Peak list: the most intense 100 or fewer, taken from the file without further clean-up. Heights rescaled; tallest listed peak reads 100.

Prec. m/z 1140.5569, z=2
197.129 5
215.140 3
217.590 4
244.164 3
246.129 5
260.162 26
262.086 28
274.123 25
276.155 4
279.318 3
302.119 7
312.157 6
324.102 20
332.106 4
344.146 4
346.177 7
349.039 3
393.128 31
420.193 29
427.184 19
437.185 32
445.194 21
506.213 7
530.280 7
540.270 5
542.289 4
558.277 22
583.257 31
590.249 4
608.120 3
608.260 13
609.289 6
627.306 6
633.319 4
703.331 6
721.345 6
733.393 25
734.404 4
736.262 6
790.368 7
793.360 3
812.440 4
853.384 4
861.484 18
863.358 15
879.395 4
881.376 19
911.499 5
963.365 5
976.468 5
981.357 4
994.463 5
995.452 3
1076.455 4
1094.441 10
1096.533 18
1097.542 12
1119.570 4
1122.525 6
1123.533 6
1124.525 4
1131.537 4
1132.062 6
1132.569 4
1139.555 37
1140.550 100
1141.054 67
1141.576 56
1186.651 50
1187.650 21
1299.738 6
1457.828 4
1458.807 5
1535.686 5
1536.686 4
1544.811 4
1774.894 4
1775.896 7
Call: TC[Carbamidomethyl]MIDDSGTLPLDKPFNVEK
Conf.: 0.99
Monoisotopic mass: 2279.0814 Da | Precursor error: +7.8 ppm | Share of listed intensity explained: 42% | Bond coverage: 10 of 19 | Protein match: Peptidyl-prolyl cis-trans isomerase (NEMVEDRAFT_v1g215109, A7SNV4) | Taxon: Nematostella vectensis | Precursor neutral mass: 2279.099 Da | Residues whose order the peaks leave open: T1-C2, G8-T9, P11-D13, P15-V18, E19-K20
Annotated peaks: 1140.550 (prec^2) | 1141.054 (prec^2+i) | 1186.651 (y10) | 393.128 (b3) | 262.086 (b2) | 733.393 (y6) | 1187.650 (y10+i) | 861.484 (y7) | 1094.441 (b10) | 506.213 (b4) | 1775.896 (y16+i) | 1299.738 (y11) | 736.262 (b6) | 963.365 (b9-18) | 994.463 (b18-17^2) | 1774.894 (y16) | 1131.537 (prec-18^2) | 1457.828 (y13) | 344.146 (internal IDD) | 276.155 (y2) | 1076.455 (b10-18) | 1544.811 (y14) | 981.357 (b9)

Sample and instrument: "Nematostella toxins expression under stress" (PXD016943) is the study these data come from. Organism(s): Nematostella vectensis. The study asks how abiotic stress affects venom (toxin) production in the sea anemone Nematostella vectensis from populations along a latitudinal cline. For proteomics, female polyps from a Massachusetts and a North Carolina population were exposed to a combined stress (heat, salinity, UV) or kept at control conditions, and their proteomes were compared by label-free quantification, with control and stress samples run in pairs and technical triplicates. Sample details: material: whole polyps (3 females pooled); strain: North Carolina population; treatment: control (20 °C, normal conditions). The enzyme used for digestion was trypsin. The fragmentation method was HCD, and the measurements were made on Q Exactive.